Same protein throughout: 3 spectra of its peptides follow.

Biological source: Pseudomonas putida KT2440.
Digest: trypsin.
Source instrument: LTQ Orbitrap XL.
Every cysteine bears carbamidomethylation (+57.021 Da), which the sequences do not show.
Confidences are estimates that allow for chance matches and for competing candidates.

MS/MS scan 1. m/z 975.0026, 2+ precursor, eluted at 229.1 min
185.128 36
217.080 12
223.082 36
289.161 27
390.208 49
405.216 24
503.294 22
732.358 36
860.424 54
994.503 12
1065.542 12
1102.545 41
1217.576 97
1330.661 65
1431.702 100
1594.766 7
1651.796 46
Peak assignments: 289.161 y3, 390.208 y4, 503.294 y5, 732.358 y7, 860.424 y8, 1102.545 y10, 1217.576 y11, 1330.661 y12, 1431.702 y13, 1594.766 y14, 1651.796 y15, 185.128 b2
Proposed peptide: LAIGYTLDELQNDITGGR (confident)

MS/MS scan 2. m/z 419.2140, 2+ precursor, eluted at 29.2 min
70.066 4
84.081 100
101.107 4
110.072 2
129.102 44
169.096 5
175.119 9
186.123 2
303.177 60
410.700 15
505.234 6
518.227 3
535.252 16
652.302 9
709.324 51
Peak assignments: 175.119 y1, 303.177 y2, 505.234 y4, 652.302 y5, 709.324 y6, 186.123 b2, 535.252 b5, 169.096 b2-17, 518.227 b5-17, 101.107 a1, 410.700 parent-17^2+, 84.081 imm K-17
Proposed peptide: KGFSDQR (confident)

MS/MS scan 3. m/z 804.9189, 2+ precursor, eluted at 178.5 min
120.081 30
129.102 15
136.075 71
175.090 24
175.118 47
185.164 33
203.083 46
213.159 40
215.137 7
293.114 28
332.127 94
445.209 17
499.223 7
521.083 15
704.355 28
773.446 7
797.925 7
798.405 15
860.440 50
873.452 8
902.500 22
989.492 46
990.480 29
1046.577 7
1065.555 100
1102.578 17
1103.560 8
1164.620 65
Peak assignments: 175.118 y1, 773.446 y6, 902.500 y7, 1065.555 y8, 1164.620 y9, 203.083 b2, 332.127 b3, 445.209 b4, 175.090 a2, 185.164 int IV-28, 213.159 int IV, 293.114 int YE, 136.075 imm Y
Proposed peptide: AMEIVYELDELKR (confident)

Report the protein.
Carbamoyl phosphate synthase large chain (carB, Q88DU6).

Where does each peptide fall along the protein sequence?
LAIGYTLDELQNDITGGR (326-343), KGFSDQR (495-501), AMEIVYELDELKR (723-735).

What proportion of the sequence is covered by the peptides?
The protein has 1073 residues and they cover 38 of them (4%).